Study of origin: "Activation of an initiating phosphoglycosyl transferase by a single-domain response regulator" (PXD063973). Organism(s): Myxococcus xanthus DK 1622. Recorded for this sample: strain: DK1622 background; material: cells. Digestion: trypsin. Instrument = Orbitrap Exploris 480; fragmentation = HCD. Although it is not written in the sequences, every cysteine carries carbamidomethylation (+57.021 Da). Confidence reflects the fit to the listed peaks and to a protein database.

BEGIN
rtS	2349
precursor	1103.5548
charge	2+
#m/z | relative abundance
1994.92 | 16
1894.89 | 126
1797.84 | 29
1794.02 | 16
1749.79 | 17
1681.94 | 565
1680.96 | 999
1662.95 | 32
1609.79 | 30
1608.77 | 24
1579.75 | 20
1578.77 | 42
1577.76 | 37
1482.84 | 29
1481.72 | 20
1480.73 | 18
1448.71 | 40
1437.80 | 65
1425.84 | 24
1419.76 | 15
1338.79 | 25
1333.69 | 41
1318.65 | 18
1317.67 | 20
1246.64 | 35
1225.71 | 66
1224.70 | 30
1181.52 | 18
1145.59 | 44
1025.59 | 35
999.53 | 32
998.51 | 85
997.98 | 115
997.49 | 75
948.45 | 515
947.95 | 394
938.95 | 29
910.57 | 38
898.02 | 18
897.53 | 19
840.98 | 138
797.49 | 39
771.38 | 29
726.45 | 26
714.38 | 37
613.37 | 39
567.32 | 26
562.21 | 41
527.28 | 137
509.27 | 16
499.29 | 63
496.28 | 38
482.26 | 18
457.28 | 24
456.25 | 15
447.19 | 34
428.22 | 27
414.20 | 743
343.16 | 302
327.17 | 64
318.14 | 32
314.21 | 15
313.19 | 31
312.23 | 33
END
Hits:
1) IVVPGYEDSTFGNIFASYVK (0.99)
Elemental formula: C104H152N22O31
Calculated monoisotopic mass: 2205.0994 Da
Precursor mass error: -2.0 ppm
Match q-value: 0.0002
Protein's organism: Myxococcus xanthus
Measured neutral mass: 2205.095 Da
Termini: one end was not made by the enzyme
Interpreted peaks: y4 at 496.28, y5 at 567.32, y6 at 714.38, y10 at 1145.59, y11 at 1246.64, y12 at 1333.69, y13 at 1448.71, y14 at 1577.76, y17 at 1894.89, y17(2+) at 947.95, y18(2+) at 997.49, b3 at 312.23, b17 at 1797.84, y17-18(2+) at 938.95, y17(2+) M+1 at 948.45, y18(2+) M+1 at 997.98, y14 M+1 at 1578.77